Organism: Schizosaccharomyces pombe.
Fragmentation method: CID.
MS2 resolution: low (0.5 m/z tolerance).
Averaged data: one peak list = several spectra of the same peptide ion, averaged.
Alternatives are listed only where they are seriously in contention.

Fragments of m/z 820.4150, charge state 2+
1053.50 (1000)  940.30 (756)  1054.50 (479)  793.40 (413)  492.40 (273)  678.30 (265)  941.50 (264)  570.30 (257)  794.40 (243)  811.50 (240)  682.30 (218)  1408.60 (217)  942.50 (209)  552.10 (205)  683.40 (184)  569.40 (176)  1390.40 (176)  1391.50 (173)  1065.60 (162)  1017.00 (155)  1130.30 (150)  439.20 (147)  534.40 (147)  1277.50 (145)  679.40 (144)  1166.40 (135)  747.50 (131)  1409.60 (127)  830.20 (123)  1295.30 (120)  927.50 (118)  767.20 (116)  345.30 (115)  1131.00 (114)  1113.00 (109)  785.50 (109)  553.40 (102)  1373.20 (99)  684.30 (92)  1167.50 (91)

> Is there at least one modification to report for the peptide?
No modifications to list.

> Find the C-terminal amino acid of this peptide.
Residue: arginine (R).

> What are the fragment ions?
345.30 = y3, 678.30 = y5, 793.40 = y6, 940.30 = y7, 1053.50 = y8, 1408.60 = b13, 682.30 = b8-H2O, 1277.50 = b12-H2O, 811.50 = precursor-H2O 2+, 679.40 = y5 iso1, 794.40 = y6 iso1, 1054.50 = y8 iso1, 1409.60 = b13 iso1

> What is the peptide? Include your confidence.
GGTSGNILFDWFIGR
Est. probability: 99%
Next best: none found

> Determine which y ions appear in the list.
y3, y5, y6, y7 and y8.